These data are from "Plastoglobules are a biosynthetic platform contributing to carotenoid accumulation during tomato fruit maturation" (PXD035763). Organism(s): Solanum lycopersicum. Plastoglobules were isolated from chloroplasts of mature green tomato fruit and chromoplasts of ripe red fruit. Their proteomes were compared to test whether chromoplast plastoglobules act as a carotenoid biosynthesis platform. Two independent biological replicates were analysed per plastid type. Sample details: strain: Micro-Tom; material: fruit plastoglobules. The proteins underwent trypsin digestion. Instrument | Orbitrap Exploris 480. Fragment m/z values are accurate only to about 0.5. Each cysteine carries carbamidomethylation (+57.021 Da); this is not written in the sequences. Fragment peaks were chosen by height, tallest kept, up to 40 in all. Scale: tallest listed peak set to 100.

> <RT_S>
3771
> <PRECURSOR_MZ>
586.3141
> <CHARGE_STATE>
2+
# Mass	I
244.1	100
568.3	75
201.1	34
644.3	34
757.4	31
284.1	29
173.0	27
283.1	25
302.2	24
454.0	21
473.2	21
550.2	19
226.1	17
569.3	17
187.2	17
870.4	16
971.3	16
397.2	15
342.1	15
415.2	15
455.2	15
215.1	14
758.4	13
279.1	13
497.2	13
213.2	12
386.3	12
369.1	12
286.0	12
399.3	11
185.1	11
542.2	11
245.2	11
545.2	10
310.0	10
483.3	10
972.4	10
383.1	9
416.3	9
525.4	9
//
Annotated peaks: 244.1 y2 +PK; 545.2 y5 +EGD; 644.3 y6 +V; 757.4 y7 +I; 870.4 y8 +L; 201.1 b2 +AE; 302.2 b3 +T; 415.2 b4 +L; 226.1 y2-18; 342.1 y3-17; 284.1 b3-18; 397.2 b4-18; 173.0 a2; 758.4 y7 M+1
Match: AETLIVEGDPK - 99%
Modified residues: none
Formula: C51H86N12O19
Theoretical neutral mass: 1170.6132 Da
Precursor mass error: +0.4 ppm
Bonds covered: 6 of 10
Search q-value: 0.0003
Protein: Universal stress protein (USP, A0A3Q7EEE3)
Residues the ladder does not order: A1-E2, E7-D9, P10-K11